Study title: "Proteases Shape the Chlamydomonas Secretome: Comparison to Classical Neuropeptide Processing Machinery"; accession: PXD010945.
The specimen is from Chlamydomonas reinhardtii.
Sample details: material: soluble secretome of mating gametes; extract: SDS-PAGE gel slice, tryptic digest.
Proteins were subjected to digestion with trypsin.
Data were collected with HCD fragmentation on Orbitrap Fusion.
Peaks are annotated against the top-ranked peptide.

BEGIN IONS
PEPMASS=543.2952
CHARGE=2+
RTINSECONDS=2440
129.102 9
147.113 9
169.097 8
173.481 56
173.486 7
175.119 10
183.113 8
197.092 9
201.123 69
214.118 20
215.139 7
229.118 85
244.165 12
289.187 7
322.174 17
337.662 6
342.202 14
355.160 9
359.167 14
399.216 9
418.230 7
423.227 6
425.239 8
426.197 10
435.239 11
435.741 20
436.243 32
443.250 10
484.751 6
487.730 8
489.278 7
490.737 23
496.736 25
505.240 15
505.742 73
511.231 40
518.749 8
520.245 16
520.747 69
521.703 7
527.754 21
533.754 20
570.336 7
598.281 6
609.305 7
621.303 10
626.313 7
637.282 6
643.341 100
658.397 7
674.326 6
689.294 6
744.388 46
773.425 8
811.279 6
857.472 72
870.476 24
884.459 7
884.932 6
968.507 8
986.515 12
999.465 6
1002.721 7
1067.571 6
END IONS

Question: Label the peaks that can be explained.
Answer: [(643.341, "y6"), (229.118, "b2"), (857.472, "y8"), (201.123, "a2"), (744.388, "y7"), (322.174, "y6^2+"), (342.202, "b3"), (986.515, "y9"), (426.197, "int(PQEA)"), (443.250, "b4"), (355.160, "int(PQE)"), (129.102, "y1-H2O"), (147.113, "y1"), (968.507, "y9-H2O"), (425.239, "b4-H2O"), (418.230, "y4"), (289.187, "y3"), (626.313, "y6-NH3"), (484.751, "y9-H2O^2+")]

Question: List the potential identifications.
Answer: VELTPQEAAK [99%]

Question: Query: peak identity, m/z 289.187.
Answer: m/z 289.187 is y3: the last 3 residues (AAK), charge 1+.

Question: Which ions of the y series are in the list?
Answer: y1, y3, y4, y6, y7, y8 and y9.

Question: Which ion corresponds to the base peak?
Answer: Peak m/z 643.341 -> y6: the last 6 residues (PQEAAK), charge 1+.